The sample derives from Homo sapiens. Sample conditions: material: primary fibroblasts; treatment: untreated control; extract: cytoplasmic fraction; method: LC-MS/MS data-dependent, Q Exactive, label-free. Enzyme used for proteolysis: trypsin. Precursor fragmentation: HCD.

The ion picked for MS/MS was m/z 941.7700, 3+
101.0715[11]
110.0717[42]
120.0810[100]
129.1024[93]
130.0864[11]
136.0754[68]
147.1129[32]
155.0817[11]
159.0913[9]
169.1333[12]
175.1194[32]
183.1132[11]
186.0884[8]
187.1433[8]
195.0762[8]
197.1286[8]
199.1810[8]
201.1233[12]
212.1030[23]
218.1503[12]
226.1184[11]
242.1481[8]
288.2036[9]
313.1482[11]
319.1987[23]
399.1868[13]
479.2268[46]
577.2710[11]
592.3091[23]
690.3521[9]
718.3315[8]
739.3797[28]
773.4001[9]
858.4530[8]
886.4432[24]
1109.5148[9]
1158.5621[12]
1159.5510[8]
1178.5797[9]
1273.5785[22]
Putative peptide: (ac)-HTGSGILSMANAGPNTNGSQFFIC(cam)TAK
Certainty: 0.90
Calculated monoisotopic mass: 2822.3116 Da | Precursor error: -8.3 ppm | Share of listed intensity explained: 67% | Backbone bonds with an ion: 8 of 26
Fragment matches:
147.1129,y1 +K
218.1503,y2 +A
319.1987,y3 +T
479.2268,y4 +C(cam)
592.3091,y5 +I
739.3797,y6 +F
886.4432,y7 +F
1158.5621,y10 +GSQ
129.1024,y1-18
130.0864,y1-17
201.1233,y2-17
577.2710,b6-18
690.3521,b7-18
155.0817,internal GP
186.0884,internal AN
212.1030,internal PN
226.1184,internal AGP
313.1482,internal PNT
101.0715,Q immonium
110.0717,H immonium
120.0810,F immonium